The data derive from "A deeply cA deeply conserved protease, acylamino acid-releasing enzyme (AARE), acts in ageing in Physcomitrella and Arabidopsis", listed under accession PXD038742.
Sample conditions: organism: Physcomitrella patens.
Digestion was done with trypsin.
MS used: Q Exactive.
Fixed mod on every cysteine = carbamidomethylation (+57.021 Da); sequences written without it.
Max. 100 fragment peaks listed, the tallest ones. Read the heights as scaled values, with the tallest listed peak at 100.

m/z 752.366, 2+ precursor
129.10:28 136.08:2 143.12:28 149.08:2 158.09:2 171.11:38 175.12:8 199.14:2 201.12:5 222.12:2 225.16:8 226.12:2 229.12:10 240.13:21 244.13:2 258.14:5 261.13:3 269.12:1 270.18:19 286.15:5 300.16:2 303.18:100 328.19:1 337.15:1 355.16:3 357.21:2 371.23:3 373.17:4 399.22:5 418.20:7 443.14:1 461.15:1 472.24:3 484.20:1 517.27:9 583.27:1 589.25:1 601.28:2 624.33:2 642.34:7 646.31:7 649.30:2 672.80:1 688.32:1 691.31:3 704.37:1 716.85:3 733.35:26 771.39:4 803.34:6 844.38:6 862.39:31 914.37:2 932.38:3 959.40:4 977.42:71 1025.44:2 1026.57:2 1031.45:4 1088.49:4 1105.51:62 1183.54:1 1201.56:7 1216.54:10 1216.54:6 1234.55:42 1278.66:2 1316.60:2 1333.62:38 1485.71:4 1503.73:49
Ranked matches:
* AVVEKDESEVDQR	99%
Modifications: none | Elemental formula: C61H102N18O26 | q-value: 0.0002 | Measured neutral mass: 1502.717 Da | Order not shown by the fragments: none
Assignments: a2 at 143.12; y1-NH3 at 158.09; b2 at 171.11; y1 at 175.12; internal-VV at 199.14; internal-VE-CO at 201.12; internal-VE at 229.12; internal-EK-H2O at 240.13; internal-KD at 244.13; internal-EK at 258.14; b3 at 270.18; y2-NH3 at 286.15; y2 at 303.18; internal-VVE at 328.19; internal-EKD-H2O at 355.16; internal-VEK at 357.21; a4 at 371.23; internal-EKD at 373.17; b4 at 399.22; y3 at 418.20; internal-DESE at 461.15; internal-VEKD at 472.24; y4 at 517.27; b11²⁺ at 601.28; b6-H2O at 624.33; b6 at 642.34; y5 at 646.31; y12²⁺ at 716.85; y6 at 733.35; b7 at 771.39; y7-H2O at 844.38; y7 at 862.39; y8-H2O at 959.40; y8 at 977.42; y9-NH3 at 1088.49; y9 at 1105.51; b11-H2O at 1183.54; b11 at 1201.56; y10-H2O at 1216.54; y10 at 1234.55; y11-NH3 at 1316.60; y11 at 1333.62; precursor at 1503.73